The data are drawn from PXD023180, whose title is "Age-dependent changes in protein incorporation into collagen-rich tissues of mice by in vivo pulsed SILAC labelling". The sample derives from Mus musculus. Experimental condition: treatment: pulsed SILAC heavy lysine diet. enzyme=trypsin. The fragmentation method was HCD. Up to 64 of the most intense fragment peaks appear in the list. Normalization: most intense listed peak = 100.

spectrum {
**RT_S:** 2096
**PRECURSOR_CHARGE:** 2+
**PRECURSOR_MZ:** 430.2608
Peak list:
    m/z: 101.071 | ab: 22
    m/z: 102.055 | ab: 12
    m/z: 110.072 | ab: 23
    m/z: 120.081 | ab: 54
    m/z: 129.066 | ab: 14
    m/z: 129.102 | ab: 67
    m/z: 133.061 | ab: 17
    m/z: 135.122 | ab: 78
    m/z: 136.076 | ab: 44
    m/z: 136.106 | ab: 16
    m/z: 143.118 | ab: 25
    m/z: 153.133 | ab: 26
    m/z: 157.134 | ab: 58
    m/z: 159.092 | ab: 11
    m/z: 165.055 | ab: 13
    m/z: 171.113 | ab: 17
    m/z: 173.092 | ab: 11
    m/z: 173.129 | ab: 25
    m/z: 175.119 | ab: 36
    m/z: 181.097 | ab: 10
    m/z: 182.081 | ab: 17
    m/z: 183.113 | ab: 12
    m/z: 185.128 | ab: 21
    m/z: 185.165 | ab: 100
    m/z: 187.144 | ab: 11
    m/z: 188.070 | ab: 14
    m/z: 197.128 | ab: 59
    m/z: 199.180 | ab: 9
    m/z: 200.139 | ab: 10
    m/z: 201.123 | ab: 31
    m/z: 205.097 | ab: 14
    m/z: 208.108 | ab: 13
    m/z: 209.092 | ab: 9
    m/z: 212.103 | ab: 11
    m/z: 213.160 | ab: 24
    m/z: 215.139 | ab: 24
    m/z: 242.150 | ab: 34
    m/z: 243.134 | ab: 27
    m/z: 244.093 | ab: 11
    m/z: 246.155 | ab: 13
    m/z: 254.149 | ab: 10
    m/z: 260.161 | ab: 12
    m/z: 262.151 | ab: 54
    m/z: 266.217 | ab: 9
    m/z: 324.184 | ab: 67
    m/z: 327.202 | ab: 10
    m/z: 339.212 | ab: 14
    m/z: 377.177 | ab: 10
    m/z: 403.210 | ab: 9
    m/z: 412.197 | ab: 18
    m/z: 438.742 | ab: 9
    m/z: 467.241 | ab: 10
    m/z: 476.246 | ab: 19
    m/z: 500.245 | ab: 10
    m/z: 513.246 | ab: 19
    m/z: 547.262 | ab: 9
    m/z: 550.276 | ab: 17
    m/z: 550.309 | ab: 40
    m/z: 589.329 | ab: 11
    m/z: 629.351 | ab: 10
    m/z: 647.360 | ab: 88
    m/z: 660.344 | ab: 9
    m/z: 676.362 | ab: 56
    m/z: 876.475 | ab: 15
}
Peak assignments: 153.133 is y1 +K(+6.02), 339.212 is y2 +W, 550.309 is y4 +PN, 647.360 is y5 +P, 324.184 is y5(2+), 213.160 is b2 +VL, 135.122 is y1-18, 136.106 is y1-17, 185.165 is a2, 159.092 is W immonium
Peptide candidates:
1. VLPPNWK(+6.02) 95%
Error: +1.3 ppm | Share of listed intensity explained: 29% | Cleavages seen: 4 of 6 | Observed mass: 858.507 Da